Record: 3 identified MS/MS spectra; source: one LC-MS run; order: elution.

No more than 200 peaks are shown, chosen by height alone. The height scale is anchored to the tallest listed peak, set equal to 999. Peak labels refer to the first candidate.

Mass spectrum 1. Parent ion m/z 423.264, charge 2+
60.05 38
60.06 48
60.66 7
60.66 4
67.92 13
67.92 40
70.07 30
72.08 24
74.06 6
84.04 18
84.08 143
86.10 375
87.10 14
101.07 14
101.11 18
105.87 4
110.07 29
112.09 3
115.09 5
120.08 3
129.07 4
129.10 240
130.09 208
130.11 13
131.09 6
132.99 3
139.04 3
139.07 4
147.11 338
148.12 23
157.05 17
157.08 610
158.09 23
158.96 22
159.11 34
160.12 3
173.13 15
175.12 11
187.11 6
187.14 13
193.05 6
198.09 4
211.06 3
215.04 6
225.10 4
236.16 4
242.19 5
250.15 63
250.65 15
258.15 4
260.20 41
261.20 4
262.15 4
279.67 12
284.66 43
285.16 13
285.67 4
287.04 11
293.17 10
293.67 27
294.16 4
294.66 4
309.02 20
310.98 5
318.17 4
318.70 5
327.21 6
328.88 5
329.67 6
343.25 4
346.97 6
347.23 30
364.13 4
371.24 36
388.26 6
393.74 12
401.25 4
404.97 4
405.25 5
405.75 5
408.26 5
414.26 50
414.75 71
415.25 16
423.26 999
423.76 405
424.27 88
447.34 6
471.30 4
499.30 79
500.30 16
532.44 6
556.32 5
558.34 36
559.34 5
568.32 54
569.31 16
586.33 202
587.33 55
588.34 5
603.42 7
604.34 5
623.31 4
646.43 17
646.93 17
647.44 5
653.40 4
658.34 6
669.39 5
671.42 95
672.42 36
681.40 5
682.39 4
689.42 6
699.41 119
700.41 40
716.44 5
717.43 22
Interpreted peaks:
60.05 → imm S
74.06 → imm T
84.04 → imm Q-NH3
84.08 → imm K-NH3
86.10 → imm L/I
87.10 → imm L/I isotope
101.07 → imm Q
101.11 → imm K
112.09 → imm R-NH3
129.10 → y1-H2O+
130.09 → y1-NH3+
130.11 → y1-H2O+ isotope
131.09 → y1-NH3+ isotope
147.11 → y1+
148.12 → y1+ isotope
242.19 → y2-H2O+
250.15 → b4++
250.65 → b4++ isotope
258.15 → b2+
260.20 → y2+
261.20 → y2+ isotope
284.66 → b5-H2O++
285.16 → b5-H2O++ isotope
285.67 → b5-H2O++ 2nd isotope
293.67 → b5++
343.25 → a3+
347.23 → y3+
371.24 → b3+
414.26 → precursor-H2O++
414.75 → precursor-NH3++
415.25 → precursor-NH3++ isotope
423.26 → precursor++
423.76 → precursor++ isotope
424.27 → precursor++ 2nd isotope
471.30 → a4+
499.30 → b4+
500.30 → b4+ isotope
558.34 → a5+
559.34 → a5+ isotope
568.32 → b5-H2O+
586.33 → b5+
587.33 → b5+ isotope
588.34 → b5+ 2nd isotope
671.42 → a6+
672.42 → a6+ isotope
681.40 → b6-H2O+
682.39 → b6-NH3+
689.42 → y6+
699.41 → b6+
700.41 → b6+ isotope
Call: RTIQSLK
Est. probability: 95%
Not ruled out: none
Calculated mass: 844.5131 Da; Intensity explained: 76%; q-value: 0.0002; Observed mass: 844.513 Da

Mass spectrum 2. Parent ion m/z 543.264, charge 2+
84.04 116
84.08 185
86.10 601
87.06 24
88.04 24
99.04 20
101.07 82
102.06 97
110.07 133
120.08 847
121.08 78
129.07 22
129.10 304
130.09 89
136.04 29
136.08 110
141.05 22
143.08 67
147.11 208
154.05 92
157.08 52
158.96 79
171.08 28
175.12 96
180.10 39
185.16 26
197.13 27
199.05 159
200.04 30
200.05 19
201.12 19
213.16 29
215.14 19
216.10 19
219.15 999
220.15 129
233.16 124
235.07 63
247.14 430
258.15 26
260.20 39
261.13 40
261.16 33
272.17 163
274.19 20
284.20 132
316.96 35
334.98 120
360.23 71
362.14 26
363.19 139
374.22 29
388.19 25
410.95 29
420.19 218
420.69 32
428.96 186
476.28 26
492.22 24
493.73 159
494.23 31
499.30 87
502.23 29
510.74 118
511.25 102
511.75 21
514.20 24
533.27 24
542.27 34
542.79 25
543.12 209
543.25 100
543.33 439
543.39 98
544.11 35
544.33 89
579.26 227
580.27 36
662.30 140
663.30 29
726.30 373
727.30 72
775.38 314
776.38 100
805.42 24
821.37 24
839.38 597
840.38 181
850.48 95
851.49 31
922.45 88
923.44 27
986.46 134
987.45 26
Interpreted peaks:
84.04 → imm E-H2O
84.08 → imm K-NH3
86.10 → imm L/I
102.06 → imm E
120.08 → imm F
121.08 → imm F isotope
129.10 → y1-H2O+
130.09 → y1-NH3+
147.11 → y1+
219.15 → a2+
220.15 → a2+ isotope
233.16 → internal FL-CO
235.07 → internal M(ox)S
247.14 → b2+
258.15 → y2-H2O+
261.13 → internal LM(ox)
261.16 → internal FL
360.23 → b3+
363.19 → y3+
388.19 → y7-CH4SO++
420.19 → y7++
420.69 → y7++ isotope
493.73 → y8++
494.23 → y8++ isotope
579.26 → y5+
580.27 → y5+ isotope
662.30 → y6-CH4SO+
663.30 → y6-CH4SO+ isotope
726.30 → y6+
727.30 → y6+ isotope
775.38 → y7-CH4SO+
776.38 → y7-CH4SO+ isotope
821.37 → y7-H2O+
839.38 → y7+
840.38 → y7+ isotope
922.45 → y8-CH4SO+
986.46 → y8+
Call: VFLM(ox)SESEK
Est. probability: 99%
Not ruled out: none
Calculated mass: 1084.5111 Da; Intensity explained: 66%; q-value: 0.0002; Observed mass: 1084.513 Da

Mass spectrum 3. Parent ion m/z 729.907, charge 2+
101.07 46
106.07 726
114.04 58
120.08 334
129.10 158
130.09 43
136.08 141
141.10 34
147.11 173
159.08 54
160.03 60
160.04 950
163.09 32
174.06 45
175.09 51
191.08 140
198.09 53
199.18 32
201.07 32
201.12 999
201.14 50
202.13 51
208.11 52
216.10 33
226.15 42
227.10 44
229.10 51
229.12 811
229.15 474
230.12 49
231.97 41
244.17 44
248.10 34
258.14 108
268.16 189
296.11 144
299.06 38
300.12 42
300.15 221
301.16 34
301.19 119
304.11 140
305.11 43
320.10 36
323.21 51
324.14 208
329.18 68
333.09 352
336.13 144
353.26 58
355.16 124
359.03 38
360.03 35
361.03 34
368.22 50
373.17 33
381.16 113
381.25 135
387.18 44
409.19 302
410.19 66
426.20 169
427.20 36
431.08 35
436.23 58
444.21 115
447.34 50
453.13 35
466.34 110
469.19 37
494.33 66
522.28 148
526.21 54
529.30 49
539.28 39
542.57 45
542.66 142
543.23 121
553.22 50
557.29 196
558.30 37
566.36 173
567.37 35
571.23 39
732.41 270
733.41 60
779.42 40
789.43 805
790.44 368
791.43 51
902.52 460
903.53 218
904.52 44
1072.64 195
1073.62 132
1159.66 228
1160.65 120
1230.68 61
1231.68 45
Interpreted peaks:
129.10 → y1-H2O+
130.09 → y1-NH3+
147.11 → y1+
159.08 → internal AS
198.09 → internal ASG-H2O
201.12 → a2+
202.13 → a2+ isotope
216.10 → internal ASG
229.12 → b2+
230.12 → b2+ isotope
258.14 → internal SGL
268.16 → internal IGP
296.11 → y2+
300.15 → b3+
301.16 → b3+ isotope
329.18 → internal IASG
381.25 → internal LIGP
387.18 → b4+
409.19 → y3+
426.20 → b5-H2O+
427.20 → b5-H2O+ isotope
444.21 → b5+
522.28 → y4+
529.30 → a6+
539.28 → b6-H2O+
557.29 → b6+
558.30 → b6+ isotope
732.41 → y6+
733.41 → y6+ isotope
789.43 → y7+
790.44 → y7+ isotope
902.52 → y8+
903.53 → y8+ isotope
904.52 → y8+ 2nd isotope
1159.66 → y11+
1230.68 → y12+
1231.68 → y12+ isotope
Call: DIASGLIGPLIIC(mmts)K
Est. probability: 99%
Not ruled out: none
Calculated mass: 1457.7986 Da; Intensity explained: 51%; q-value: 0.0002; Observed mass: 1457.799 Da

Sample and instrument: The sample was obtained from Homo sapiens. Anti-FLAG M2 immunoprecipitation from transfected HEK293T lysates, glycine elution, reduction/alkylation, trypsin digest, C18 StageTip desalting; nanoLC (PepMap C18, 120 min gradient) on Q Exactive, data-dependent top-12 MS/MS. The sample: strain: HEK293T; material: cells (anti-FLAG immunoprecipitate); time: 48 h after transfection; extract: glycine eluate, trypsin digest. Digestion enzyme: trypsin. Mass spectrometer Q Exactive, fragmentation HCD.